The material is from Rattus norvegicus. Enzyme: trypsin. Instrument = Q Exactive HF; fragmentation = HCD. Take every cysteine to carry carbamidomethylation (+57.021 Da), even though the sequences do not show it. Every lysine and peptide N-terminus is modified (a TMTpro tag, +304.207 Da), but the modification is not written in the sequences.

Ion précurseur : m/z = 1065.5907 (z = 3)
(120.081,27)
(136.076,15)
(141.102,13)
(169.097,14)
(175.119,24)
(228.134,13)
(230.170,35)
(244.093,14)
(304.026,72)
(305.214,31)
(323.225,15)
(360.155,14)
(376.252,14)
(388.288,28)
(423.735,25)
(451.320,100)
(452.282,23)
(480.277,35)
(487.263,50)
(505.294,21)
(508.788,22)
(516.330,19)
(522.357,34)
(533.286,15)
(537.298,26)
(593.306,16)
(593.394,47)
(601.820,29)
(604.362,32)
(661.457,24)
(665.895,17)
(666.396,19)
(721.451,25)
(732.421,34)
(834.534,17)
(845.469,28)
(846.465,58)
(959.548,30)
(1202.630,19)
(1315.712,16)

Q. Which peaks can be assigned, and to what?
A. 451.320 y1 +K, 522.357 y2 +A, 593.394 y3 +A, 721.451 y4 +Q, 834.534 y5 +I, 376.252 b1 +A, 505.294 b2 +E, 604.362 b3 +V, 732.421 b4 +Q, 846.465 b5 +N, 959.548 b6 +L, 1202.630 b9 +GGE, 1315.712 b10 +L, 228.134 VQ internal, 244.093 GGE internal, 305.214 cleaved tag

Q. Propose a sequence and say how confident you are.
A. AEVQNLGGELVVSGVDSAMSLIQAAK
Confidence: near certain, 99%

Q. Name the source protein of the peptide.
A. Catenin alpha-1 (Ctnna1, Q5U302), residues 814 to 839.

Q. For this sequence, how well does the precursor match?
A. By calculation the m/z is 1065.5911, which means an error of -0.3 ppm.

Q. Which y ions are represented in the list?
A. y1, y2, y3, y4 and y5.